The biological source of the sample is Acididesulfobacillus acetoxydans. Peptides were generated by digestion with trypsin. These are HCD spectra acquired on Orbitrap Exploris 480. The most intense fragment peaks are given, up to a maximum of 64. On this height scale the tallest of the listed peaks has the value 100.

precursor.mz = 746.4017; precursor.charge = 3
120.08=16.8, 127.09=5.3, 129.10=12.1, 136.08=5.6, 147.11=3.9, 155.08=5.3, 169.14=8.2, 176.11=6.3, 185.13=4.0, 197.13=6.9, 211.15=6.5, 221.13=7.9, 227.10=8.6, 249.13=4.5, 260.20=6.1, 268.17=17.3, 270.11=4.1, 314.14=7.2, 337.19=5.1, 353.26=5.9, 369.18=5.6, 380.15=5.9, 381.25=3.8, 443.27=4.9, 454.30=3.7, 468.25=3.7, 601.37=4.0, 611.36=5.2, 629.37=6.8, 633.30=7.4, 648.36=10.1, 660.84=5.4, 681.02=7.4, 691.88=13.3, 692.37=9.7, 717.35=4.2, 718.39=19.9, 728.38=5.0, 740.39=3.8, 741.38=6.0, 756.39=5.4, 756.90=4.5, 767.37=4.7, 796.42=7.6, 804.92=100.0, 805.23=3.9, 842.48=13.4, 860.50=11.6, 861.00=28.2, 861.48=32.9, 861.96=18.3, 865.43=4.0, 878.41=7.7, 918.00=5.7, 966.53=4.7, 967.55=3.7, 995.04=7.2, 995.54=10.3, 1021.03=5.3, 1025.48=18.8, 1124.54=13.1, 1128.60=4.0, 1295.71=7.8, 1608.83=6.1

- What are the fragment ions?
  147.11 → y1 +K
260.20 → y2 +L
842.48 → y7
1295.71 → y11
648.36 → y11^2
691.88 → y12^2 +S
756.39 → y13^2 +E
1608.83 → y14 +P
804.92 → y14^2
918.00 → y16^2 +LL
966.53 → y17^2 +P
995.04 → y18^2 +G
249.13 → b2 +FT
629.37 → b6
129.10 → y1-18
796.42 → y14-17^2
611.36 → b6-18
221.13 → a2
601.37 → a6
268.17 → internal-GPL
314.14 → internal-PES
381.25 → internal-GPLL
120.08 → imm. F
995.54 → y18^2 isotope

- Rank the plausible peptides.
  FTGPLLPESPENLPAREELK 99%

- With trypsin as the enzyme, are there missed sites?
  Count: 1. Location: after R16.

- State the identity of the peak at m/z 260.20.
  m/z 260.20: y2, the last 2 residues (LK), charge 1+.

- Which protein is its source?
  Undecaprenyldiphospho-muramoylpentapeptide beta-N-acetylglucosaminyltransferase (DEACI_0885, A0A8S0VVY9), residues 190 to 209.